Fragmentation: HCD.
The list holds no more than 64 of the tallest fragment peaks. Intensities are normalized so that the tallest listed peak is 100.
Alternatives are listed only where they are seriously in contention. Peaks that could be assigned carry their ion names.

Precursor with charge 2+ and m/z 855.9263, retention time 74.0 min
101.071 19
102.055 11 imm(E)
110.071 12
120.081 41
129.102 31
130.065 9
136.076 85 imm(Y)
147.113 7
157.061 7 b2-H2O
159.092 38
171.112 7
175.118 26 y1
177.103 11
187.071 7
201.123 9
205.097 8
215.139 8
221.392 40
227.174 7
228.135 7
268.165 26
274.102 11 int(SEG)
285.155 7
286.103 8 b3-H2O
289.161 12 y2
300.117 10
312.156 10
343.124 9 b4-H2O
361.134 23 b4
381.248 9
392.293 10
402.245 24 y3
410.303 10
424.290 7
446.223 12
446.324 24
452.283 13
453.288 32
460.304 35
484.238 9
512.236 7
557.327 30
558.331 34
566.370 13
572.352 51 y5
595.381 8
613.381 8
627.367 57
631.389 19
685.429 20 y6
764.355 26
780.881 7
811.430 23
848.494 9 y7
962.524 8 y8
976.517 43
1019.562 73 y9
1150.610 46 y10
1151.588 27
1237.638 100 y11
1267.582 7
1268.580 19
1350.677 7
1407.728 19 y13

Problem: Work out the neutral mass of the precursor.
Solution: The value is 1709.838 Da, the product of (m/z − 1.00728) and 2.

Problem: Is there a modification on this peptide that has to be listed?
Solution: No reportable modification.

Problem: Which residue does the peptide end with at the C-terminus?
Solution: Arginine, i.e. R.

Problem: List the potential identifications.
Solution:
  SSEGLSMGNYIGLINR | 99%

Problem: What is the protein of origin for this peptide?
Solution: Interferon-induced, double-stranded RNA-activated protein kinase (EIF2AK2, P19525), residues 92 to 107.